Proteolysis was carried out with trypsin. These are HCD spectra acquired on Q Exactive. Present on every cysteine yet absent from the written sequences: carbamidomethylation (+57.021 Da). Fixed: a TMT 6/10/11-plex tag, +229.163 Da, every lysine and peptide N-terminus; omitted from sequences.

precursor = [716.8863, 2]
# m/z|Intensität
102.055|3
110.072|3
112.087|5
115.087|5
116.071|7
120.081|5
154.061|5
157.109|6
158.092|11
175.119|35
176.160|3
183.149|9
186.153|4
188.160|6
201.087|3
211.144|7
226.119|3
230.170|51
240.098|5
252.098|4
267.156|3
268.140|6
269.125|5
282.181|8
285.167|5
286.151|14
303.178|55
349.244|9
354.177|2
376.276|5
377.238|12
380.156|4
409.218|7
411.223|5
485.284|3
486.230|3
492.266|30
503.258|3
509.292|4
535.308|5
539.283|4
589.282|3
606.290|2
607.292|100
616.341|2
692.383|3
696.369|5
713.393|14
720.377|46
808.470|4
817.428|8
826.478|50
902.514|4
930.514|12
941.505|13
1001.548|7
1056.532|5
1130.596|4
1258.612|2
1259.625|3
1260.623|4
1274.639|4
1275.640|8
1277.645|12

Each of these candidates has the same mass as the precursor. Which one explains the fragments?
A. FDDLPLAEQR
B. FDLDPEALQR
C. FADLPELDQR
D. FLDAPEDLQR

Which one? A, FDDLPLAEQR.

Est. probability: 0.99
Marked peaks:
102.055: immonium E
112.087: immonium R-NH3
120.081: immonium F
157.109: y1-H2O
158.092: y1-NH3
175.119: y1
183.149: internal-LP-CO
201.087: internal-AE
211.144: internal-LP
230.170: cleaved tag
282.181: internal-PLA
285.167: y2-H2O
286.151: y2-NH3
303.178: y2
349.244: a1
377.238: b1
411.223: internal-PLAE
486.230: y4-NH3
492.266: b2
503.258: y4
539.283: internal-PLAEQ
589.282: b3-H2O
607.292: b3
616.341: y5
692.383: a4
696.369: y6-NH3
713.393: y6
720.377: b4
808.470: y7-H2O
817.428: b5
826.478: y7
902.514: a6
930.514: b6
941.505: y8
1001.548: b7
1056.532: y9
1130.596: b8